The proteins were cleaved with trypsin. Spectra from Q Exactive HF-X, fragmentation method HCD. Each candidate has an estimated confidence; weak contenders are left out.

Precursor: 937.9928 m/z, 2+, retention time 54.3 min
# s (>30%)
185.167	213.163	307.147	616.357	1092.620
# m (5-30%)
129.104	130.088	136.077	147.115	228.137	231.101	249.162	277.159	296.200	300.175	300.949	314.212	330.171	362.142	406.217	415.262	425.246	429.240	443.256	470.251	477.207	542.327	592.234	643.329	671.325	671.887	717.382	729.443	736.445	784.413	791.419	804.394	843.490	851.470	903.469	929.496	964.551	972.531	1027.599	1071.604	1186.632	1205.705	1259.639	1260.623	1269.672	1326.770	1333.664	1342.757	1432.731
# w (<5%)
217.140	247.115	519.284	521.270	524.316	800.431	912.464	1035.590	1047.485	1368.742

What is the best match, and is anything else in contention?
VITEVM[+15.9949]DVENLPLVC[+57.0215]K
How sure: firm
Next best: nothing close

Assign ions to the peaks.
y5	616.357
y2	307.147
a2	185.167
b2	213.163
y8	972.531
b4	443.256
y3	406.217
y11	1333.664
int TE	231.101
y10	1186.632
int TEV	330.171
b4-H2O	425.246
y7	843.490
b3	314.212
y1	147.115
y9	1071.604
y11-CH4SO	1269.672
y6	729.443
y12	1432.731
b11	1259.639
b3-H2O	296.200
int NL	228.137
y1-H2O	129.104
int VM[+15.9949]D	362.142
b5	542.327
b7	804.394
int TEVM[+15.9949]	477.207
b8	903.469
int PLVC[+57.0215]	470.251
y1-NH3	130.088
a4	415.262
int VM[+15.9949]	247.115
b5-H2O	524.316
y12-CH4SO	1368.742
Likely also present: IYEQHLGAIDLYLTAR [z=2] - b2 277.159, b5 671.325, y6 736.445, b6 784.413, y7 851.470, b8 912.464, y10 1092.620, y11 1205.705